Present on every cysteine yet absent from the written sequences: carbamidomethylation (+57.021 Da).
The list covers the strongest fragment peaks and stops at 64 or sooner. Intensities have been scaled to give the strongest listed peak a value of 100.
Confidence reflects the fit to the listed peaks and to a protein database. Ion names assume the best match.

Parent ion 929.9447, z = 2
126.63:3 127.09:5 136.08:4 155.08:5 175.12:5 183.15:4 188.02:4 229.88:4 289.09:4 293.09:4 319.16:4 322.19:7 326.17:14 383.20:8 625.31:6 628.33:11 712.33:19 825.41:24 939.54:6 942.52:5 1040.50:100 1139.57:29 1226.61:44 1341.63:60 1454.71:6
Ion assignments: 175.12 y1, 322.19 y2, 625.31 y5, 712.33 y6, 825.41 y7, 1040.50 y9, 1139.57 y10, 1226.61 y11, 1341.63 y12, 1454.71 y13, 127.09 int. GP-CO, 155.08 int. GP, 326.17 int. PLD, 383.20 int. GPLD, 136.08 imm. Y
Proposed sequence: YSGPLDSVSQLSSSEFR [0.99]
Chemical formula: C80H123N21O30
Cleavages seen: 10 of 16
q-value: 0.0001
Residues whose order the peaks leave open: Y1-P4, S9-Q10, S13-E15

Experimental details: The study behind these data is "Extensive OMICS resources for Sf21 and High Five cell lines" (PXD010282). Species in the dataset: Spodoptera frugiperda and Trichoplusia ni. Recorded for this sample: strain: High Five; material: cells; extract: tryptic peptides, high pH reversed-phase prefractionated; method: MaxQuant Andromeda peak list, HCD FTMS. The protease used was trypsin. Note that fragments of known charge are reported as if singly charged.